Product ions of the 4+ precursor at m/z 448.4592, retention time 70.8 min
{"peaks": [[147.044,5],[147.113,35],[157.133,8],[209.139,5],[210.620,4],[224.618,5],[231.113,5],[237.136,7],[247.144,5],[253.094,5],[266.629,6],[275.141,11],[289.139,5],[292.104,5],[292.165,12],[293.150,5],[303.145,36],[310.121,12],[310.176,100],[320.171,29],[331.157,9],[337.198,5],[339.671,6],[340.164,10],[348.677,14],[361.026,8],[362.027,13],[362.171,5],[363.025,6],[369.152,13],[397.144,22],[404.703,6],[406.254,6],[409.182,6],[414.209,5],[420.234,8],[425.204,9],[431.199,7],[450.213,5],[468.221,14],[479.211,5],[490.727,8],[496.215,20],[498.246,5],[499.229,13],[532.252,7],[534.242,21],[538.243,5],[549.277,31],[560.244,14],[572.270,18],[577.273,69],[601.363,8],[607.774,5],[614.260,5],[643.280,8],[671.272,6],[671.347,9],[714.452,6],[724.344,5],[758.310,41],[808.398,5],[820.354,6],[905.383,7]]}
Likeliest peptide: YRQEFSGDHVFDYK, high, 99%
Modified residues: none; Formula: C82H111N21O25; Calculated mass: 1789.8060 Da; Error: +0.9 ppm; Explained intensity: 64%; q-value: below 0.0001; Measured neutral mass: 1789.808 Da; Order not shown by the fragments: Y1-R2, G7-D8
Assignments:
- 147.11: y1
- 209.14: internal-HV-CO
- 224.62: b3^2
- 237.14: internal-HV
- 247.14: internal-VF
- 253.09: internal-DH
- 289.14: b4^2
- 292.17: y2-H2O
- 293.15: y2-NH3
- 303.15: b2-NH3
- 310.18: y2
- 320.17: b2
- 362.17: internal-VFD
- 397.14: internal-SGDH
- 404.70: y6^2
- 409.18: internal-GDHV
- 414.21: internal-RQE
- 420.23: a3
- 425.20: y3
- 431.20: b3-NH3
- 490.73: y8^2
- 499.23: internal-DHVF
- 534.24: y9^2
- 549.28: a4
- 560.24: b4-NH3
- 572.27: y4
- 577.27: b4
- 607.77: y10^2
- 671.35: y5
- 724.34: b5
- 808.40: y6

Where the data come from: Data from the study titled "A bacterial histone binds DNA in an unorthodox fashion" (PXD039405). The sample: organism: Bdellovibrio bacteriovorus; material: cells; extract: whole cell extract; method: Q Exactive, HCD, 120 min gradient. Proteins were subjected to digestion with trypsin. Fragmentation technique: HCD.